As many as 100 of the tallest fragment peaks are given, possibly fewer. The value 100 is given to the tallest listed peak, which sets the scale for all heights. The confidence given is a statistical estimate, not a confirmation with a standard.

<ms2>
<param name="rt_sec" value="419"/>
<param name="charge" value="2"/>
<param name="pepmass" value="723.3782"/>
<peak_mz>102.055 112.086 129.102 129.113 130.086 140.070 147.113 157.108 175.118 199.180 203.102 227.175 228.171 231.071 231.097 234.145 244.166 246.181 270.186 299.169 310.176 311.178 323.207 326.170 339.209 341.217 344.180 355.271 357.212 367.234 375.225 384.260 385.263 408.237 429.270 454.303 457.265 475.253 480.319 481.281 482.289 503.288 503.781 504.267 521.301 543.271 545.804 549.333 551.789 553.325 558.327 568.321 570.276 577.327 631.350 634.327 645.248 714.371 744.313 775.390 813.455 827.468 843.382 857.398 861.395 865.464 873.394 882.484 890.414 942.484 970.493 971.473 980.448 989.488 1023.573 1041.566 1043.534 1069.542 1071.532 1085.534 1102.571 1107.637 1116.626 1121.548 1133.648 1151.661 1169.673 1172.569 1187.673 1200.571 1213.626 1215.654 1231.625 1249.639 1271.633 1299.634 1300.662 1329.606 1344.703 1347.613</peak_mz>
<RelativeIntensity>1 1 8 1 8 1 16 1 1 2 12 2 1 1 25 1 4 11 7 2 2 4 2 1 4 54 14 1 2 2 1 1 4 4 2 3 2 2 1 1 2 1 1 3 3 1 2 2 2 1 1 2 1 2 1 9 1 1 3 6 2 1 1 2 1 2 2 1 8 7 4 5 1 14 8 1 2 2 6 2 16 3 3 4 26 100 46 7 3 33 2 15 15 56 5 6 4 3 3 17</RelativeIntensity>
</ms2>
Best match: TELLVDRDEEVK [very high, 99%]
Mods: none
Elemental formula: C61H104N16O24
Theoretical neutral mass: 1444.7409 Da
Explained intensity: 35%
Backbone bonds with an ion: 11 of 11
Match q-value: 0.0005
Order not shown by the fragments: none
Annotated peaks:
mz,ion
102.06,Imm-E
112.09,Imm-R-NH3
129.10,y(1)-H2O
129.11,Imm-R
130.09,y(1)-NH3
147.11,y(1)
203.10,a(2)
228.17,y(2)-H2O
231.10,b(2)
246.18,y(2)
326.17,b(3)-H2O
344.18,b(3)
357.21,y(3)-H2O
375.23,y(3)
429.27,a(4)
457.27,b(4)
504.27,y(4)
543.27,y(9)-NH3^2+
551.79,y(9)^2+
714.37,p-H2O^2+
775.39,y(6)
827.47,b(7)
873.39,y(7)-NH3
890.41,y(7)
942.48,b(8)
971.47,y(8)-H2O
989.49,y(8)
1043.53,a(9)
1071.53,b(9)
1085.53,y(9)-NH3
1102.57,y(9)
1172.57,a(10)
1200.57,b(10)
1215.65,y(10)
1299.63,b(11)
1344.70,y(11)

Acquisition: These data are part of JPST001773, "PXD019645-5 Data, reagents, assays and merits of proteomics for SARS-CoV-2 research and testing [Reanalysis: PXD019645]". Protein cleavage by trypsin. The measurements were made on Orbitrap Fusion Lumos.